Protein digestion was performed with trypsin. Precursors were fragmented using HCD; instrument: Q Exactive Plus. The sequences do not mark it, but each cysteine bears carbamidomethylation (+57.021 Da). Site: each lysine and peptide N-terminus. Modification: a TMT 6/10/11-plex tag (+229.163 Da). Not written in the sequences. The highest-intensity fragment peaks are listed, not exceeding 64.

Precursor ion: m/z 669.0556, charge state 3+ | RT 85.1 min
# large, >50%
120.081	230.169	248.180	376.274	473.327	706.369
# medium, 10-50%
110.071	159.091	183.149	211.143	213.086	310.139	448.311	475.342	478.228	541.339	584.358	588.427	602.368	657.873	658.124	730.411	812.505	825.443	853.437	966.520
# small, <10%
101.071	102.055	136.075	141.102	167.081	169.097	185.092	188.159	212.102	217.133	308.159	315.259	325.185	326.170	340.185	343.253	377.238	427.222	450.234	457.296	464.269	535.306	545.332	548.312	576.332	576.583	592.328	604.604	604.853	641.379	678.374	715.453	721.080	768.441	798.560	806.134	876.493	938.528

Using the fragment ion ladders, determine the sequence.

The precursor ion (m/z 669.0556, charge 3+) has a neutral mass of 2004.145 Da.

y ladder, read from the C-terminal end, beginning with water plus a proton (19.018):
y1 376.274: +357.256 = K(+229.16)
y2 473.327: +97.053 = P
y3 602.368: +129.041 = E
y4 715.453: +113.085 = L/I
y5 812.505: +97.052 = P
From the last y ion up to MH+: 1192.65 = a gap, left open

b series, reading in from the N-terminus, initial value a proton (1.007):
b1 377.238: +376.231 = F with the terminal +229.16
b2 464.269: +87.031 = S
b3 535.306: +71.037 = A
b4 592.328: +57.022 = G
b5 706.369: +114.041 = N
b6 853.437: +147.068 = F
b7 966.520: +113.083 = L/I

The complement of y 812.505 lies 227.13 from b 966.520: a gap consistent with A + R, or L/I + N, or Q + V

What the steps support is FSAGNFL{227.13}PLEPK; they leave the rest open. L is written for L/I.

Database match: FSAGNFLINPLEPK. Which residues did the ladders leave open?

Gap 227.13 -> IN (227.127)
Whole peptide: calculated 2004.145 Da, measured 2004.145.

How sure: almost certain
Labelled peaks:
102.055: imm. E
120.081: imm. F
183.149: int PL-CO
211.143: int PL
212.102: int NP
230.169: tag ion
325.185: int INP
340.185: int PLE
376.274: y1
377.238: b1
464.269: b2
473.327: y2
535.306: b3
584.358: y3-H2O
592.328: b4
602.368: y3
678.374: a5
706.369: b5
715.453: y4
812.505: y5
825.443: a6
853.437: b6
938.528: a7
966.520: b7